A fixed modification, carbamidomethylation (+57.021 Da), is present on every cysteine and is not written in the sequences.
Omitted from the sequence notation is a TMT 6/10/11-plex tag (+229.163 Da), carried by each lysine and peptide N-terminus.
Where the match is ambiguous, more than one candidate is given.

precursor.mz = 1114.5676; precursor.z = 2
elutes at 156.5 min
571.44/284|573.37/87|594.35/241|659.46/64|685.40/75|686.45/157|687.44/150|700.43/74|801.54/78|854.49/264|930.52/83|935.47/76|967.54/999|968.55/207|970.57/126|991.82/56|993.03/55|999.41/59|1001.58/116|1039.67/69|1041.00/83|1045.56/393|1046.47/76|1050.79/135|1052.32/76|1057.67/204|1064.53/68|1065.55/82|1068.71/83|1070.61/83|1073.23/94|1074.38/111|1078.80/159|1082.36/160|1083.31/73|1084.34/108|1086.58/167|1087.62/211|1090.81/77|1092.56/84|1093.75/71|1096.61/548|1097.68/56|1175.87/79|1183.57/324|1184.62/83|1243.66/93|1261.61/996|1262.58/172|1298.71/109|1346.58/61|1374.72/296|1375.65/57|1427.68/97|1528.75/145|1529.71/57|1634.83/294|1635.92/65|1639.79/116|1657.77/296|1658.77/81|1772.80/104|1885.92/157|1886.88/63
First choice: ILDETEDTDLPYPPPQR (0.99)
Formula: C96[13C]4H155N22[15N]O34; Theoretical neutral mass: 2227.1211 Da; Precursor mass error: -0.2 ppm; Matched intensity: 63%; Bonds covered: 10 of 16; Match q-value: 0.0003; Source protein: Dysferlin (Dysf, Q9ESD7); Protein positions: 1308-1324; Taxon: Mus musculus; Neutral mass: 2227.121 Da
Ions assigned: 571.44 [b3]; 594.35 [y5]; 700.43 [b4]; 801.54 [b5]; 854.49 [y7]; 930.52 [b6]; 967.54 [y8]; 968.55 [y8 13C]; 1045.56 [b7]; 1046.47 [b7 13C]; 1064.53 [y9-H2O]; 1065.55 [y9-NH3]; 1183.57 [y10]; 1184.62 [y10 13C]; 1243.66 [b9-H2O]; 1261.61 [b9]; 1262.58 [b9 13C]; 1298.71 [y11]; 1374.72 [b10]; 1375.65 [b10 13C]; 1427.68 [y12]; 1528.75 [y13]; 1529.71 [y13 13C]; 1634.83 [b12]; 1635.92 [b12 13C]; 1639.79 [y14-H2O]; 1657.77 [y14]; 1658.77 [y14 13C]; 1772.80 [y15]; 1885.92 [y16]; 1886.88 [y16 13C]

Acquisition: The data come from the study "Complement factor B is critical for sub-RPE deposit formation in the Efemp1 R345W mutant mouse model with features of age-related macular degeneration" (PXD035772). The sample was taken from Mus musculus. The digesting enzyme was trypsin. Spectra were acquired by CID fragmentation; the instrument was Orbitrap Fusion Lumos. Fragment tolerance: 0.5 m/z.